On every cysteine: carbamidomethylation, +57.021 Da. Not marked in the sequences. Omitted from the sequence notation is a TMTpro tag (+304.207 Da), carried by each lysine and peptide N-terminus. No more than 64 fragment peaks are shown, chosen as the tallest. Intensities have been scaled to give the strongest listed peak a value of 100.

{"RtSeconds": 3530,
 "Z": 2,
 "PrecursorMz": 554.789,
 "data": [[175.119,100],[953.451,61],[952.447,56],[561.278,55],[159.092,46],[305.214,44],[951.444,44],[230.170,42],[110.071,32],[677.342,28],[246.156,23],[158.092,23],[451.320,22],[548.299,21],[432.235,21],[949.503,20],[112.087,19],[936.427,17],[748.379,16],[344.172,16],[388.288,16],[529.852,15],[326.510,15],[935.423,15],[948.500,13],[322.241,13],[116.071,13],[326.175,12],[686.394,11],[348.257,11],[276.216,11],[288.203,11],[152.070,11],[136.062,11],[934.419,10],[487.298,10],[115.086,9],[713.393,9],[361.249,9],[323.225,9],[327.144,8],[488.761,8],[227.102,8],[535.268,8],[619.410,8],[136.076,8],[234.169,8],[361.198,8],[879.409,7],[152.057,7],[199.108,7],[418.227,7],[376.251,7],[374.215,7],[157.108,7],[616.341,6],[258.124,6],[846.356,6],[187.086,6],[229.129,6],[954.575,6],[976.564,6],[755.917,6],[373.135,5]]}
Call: AGDEAWR [very likely, 95%]
Monoisotopic mass: 1107.5634 Da | From protein: ATP-binding cassette sub-family B member 10, mitochondrial (ABCB10, Q9NRK6) | Protein positions: 128-134 | Termini: one end was not made by the enzyme | Order not shown by the fragments: G2-D3
Fragment annotation:
- y1, 175.119
- y2, 361.198
- y3, 432.235
- y4, 561.278
- b1, 376.251
- b3, 548.299
- b4, 677.342
- b5, 748.379
- y1-H2O, 157.108
- y1-NH3, 158.092
- y2-NH3, 344.172
- a1, 348.257
- internal-GDEA, 373.135
- immonium R-NH3, 112.087
- immonium W, 159.092
- cleaved tag, 305.214

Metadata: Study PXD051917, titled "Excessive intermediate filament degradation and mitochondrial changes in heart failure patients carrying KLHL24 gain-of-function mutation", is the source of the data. Species of origin: Homo sapiens. Cleaved with trypsin. Instrument and fragmentation method: Orbitrap Exploris 480, HCD.